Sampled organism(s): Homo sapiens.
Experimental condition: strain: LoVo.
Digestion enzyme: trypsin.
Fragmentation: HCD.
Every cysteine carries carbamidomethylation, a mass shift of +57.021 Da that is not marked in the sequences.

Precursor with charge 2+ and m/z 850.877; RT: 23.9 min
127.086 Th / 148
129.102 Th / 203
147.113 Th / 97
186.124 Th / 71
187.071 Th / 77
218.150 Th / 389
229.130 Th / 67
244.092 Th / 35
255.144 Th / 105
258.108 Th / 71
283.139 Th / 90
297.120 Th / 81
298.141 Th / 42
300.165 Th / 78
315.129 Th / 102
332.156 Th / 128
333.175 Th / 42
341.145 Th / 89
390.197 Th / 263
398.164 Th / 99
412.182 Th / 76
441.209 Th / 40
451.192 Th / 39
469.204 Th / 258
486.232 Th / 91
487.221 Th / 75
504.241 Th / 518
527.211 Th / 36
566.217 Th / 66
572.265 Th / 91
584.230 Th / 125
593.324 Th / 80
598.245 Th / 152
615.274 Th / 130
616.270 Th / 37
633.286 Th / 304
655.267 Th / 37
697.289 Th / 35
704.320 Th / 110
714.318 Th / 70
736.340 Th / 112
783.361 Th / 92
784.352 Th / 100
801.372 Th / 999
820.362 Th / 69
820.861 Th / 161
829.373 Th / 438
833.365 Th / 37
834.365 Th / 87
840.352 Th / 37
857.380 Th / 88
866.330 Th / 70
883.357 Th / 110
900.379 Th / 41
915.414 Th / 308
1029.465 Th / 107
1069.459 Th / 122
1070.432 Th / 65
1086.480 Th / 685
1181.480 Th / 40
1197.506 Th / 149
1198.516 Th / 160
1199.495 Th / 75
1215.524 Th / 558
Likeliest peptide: ADAGK(carb)EGNNPAENGDAK
Estimated confidence: likely
Competing matches: (carb)-ADAGKEGNNPAENGDAK (unlikely)
Taxon: Homo sapiens
Annotation (best match): 129.102 is y1-18, 147.113 is y1, 187.071 is b2, 218.150 is y2, 229.130 is internal-GK(carb), 244.092 is internal-EN, 258.108 is b3, 283.139 is internal-NPA, 297.120 is b4-18, 298.141 is internal-PAE, 300.165 is internal-AGK(carb), 315.129 is b4, 333.175 is y3, 390.197 is y4, 412.182 is internal-NPAE, 469.204 is b5-17, 486.232 is b5, 504.241 is y5, 584.230 is internal-PAENGD, 598.245 is b6-17, 615.274 is b6, 633.286 is y6, 655.267 is b7-17, 704.320 is y7, 783.361 is y8-18, 784.352 is y8-17, 801.372 is y8, 883.357 is b9-17, 900.379 is b9, 915.414 is y9, 1029.465 is y10, 1069.459 is y11-17, 1086.480 is y11, 1197.506 is b12, 1198.516 is b12 13C, 1215.524 is y12